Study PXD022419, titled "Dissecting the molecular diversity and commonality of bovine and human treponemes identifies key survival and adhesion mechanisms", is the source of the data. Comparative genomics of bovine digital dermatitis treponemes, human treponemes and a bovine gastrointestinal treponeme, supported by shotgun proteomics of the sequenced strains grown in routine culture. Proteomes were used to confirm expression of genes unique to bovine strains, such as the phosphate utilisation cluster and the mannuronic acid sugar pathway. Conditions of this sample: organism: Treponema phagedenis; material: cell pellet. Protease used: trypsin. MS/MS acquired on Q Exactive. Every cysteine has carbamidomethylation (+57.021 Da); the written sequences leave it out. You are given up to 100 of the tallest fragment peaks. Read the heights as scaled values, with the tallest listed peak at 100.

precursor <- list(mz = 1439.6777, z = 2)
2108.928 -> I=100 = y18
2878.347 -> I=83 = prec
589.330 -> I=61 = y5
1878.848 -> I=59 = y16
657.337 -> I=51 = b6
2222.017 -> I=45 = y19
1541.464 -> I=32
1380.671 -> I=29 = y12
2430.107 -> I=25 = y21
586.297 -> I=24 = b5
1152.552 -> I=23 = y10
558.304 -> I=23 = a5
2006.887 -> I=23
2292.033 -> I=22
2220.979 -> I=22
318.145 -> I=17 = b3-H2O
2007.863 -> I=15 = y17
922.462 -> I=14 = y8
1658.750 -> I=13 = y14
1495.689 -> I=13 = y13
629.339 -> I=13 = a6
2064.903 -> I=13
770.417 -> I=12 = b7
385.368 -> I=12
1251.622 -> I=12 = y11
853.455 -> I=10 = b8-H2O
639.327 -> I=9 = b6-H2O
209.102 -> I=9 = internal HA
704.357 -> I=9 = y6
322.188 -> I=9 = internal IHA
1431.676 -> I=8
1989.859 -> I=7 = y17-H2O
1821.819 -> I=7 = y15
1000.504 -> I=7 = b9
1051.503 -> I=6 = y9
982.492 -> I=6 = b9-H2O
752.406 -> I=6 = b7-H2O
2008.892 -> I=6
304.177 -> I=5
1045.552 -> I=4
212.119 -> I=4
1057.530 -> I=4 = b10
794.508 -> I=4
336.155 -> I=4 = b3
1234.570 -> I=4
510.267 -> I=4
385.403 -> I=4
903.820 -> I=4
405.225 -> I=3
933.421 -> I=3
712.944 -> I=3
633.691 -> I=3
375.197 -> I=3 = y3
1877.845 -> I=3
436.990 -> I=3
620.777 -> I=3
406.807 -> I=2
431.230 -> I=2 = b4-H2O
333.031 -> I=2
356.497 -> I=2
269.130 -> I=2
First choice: FSTIHALTEGYYDEVTEAFDTIAER, 99%
Formula: C129H188N30O45 | Error: +2.2 ppm | Matched intensity: 79% | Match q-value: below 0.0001 | Order taken from the database: F1-T3, A18-F19, T21-I22, A23-R25